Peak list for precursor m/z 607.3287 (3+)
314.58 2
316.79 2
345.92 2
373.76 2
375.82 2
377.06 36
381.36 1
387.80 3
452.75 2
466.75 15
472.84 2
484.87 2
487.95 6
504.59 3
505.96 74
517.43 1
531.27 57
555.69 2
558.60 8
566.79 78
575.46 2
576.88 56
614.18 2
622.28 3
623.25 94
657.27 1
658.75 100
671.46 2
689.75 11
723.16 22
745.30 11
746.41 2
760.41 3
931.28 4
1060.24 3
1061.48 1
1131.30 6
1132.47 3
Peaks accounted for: {"760.41": "y5", "622.28": "y9++", "505.96": "b2", "576.88": "b3", "745.30": "b5", "931.28": "b6", "1060.24": "b7", "1131.30": "b8", "623.25": "b9++", "658.75": "b10++", "723.16": "b11++", "746.41": "b5 13C", "1132.47": "b8 13C"}
Top candidate: (tmt)-EM(ox)APAWEALAEK(tmt)
Reliability: very high
Chemical formula: C76[13C]8H132N16[15N]2O24S; Mass error: +2.8 ppm; Explained intensity: 61%; Bond coverage: 9 of 11; Species: Homo sapiens; Measured neutral mass: 1818.964 Da; Order not fixed by the main ion series: E1-M2, P4-A5

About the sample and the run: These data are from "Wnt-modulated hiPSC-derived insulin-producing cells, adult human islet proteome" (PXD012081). organism=Homo sapiens. Experimental condition: run type: fraction series; material: hiPSC-derived pancreatic endocrine cells and adult pancreatic islets (mixed in TMT pool); extract: basic pH reversed-phase peptide fraction. Digest: trypsin. Fragmentation by CID; spectra measured on Orbitrap Fusion. Low-resolution MS/MS; allow 0.5 m/z on fragment masses.